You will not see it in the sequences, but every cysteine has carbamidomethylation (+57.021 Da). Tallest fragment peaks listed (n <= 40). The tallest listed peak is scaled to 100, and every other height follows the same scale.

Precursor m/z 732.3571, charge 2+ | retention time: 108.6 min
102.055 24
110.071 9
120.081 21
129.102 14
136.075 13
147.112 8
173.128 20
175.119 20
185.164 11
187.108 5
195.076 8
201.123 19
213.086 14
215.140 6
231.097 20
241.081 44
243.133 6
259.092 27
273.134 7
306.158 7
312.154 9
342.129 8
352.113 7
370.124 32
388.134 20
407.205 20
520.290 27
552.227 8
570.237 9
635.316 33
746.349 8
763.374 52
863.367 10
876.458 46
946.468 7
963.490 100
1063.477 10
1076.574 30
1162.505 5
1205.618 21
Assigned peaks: 175.119 [y1], 306.158 [y2], 407.205 [y3], 520.290 [y4], 635.316 [y5], 763.374 [y6], 876.458 [y7], 963.490 [y8], 1076.574 [y9], 1205.618 [y10], 259.092 [b2], 388.134 [b3], 746.349 [y6-NH3], 946.468 [y8-NH3], 241.081 [b2-H2O], 370.124 [b3-H2O], 570.237 [b5-H2O], 102.055 [a1], 231.097 [a2], 173.128 [internal-LS-CO], 201.123 [internal-LS], 215.140 [internal-IT], 243.133 [internal-EL]
Match: EEELSLQDITMR (confident, 99%)
PTMs: none
Precursor error: +1.6 ppm
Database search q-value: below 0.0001
From protein: Actin-binding protein WASF1 (Wasf1, Q8R5H6)
Observed mass: 1462.700 Da
Stretches of unproven order: none

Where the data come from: Derived from Mus musculus. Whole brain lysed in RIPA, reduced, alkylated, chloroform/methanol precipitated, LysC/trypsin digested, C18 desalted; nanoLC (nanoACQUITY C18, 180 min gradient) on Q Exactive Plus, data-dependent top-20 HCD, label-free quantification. Sample conditions: material: whole brain; genotype: wild type (Grb2 fl/fl control). The protein sample was treated with trypsin for digestion. Peptides were fragmented with HCD and the spectra were recorded on Q Exactive Plus.